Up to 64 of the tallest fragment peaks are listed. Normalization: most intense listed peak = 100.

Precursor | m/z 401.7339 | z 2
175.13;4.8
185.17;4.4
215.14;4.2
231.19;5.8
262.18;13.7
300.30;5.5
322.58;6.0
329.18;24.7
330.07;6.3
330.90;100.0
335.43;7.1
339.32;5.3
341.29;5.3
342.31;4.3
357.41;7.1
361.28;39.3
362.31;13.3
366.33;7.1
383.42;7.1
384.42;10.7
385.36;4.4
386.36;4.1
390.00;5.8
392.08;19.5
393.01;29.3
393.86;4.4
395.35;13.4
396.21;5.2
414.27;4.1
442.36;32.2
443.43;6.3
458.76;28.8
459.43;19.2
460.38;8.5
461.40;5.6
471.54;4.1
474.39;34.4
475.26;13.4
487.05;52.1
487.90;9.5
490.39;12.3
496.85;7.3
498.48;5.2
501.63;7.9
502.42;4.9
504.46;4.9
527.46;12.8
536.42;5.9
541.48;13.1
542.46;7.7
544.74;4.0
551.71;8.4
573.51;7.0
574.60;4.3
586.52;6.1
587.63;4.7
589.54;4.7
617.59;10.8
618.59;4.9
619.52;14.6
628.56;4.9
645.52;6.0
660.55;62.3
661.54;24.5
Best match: AAWLVSR - almost certain, 99%
Modified residues: none; Elemental formula: C37H59N11O9; Intensity explained: 50%; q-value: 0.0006; Measured neutral mass: 801.453 Da; Order not shown by the fragments: none
What each peak is:
| m/z | ion |
|---|---|
| 175.13 | y1 |
| 262.18 | y2 |
| 329.18 | b3 |
| 330.90 | y5++ |
| 361.28 | y3 |
| 362.31 | y3 isotope |
| 393.01 | p-H2O++ |
| 442.36 | b4 |
| 443.43 | b4 isotope |
| 474.39 | y4 |
| 475.26 | y4 isotope |
| 541.48 | b5 |
| 628.56 | b6 |
| 660.55 | y5 |
| 661.54 | y5 isotope |

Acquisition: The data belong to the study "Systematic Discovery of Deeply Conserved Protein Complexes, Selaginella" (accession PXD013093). The sample originates from Selaginella moellendorffii. Sample conditions: run type: fraction series; material: green tissue; extract: native protein extract, size exclusion chromatography; fraction: SEC fraction 23. Digestion protease: trypsin. Recorded on Orbitrap Fusion Lumos. MS2 resolution: low (0.5 m/z tolerance).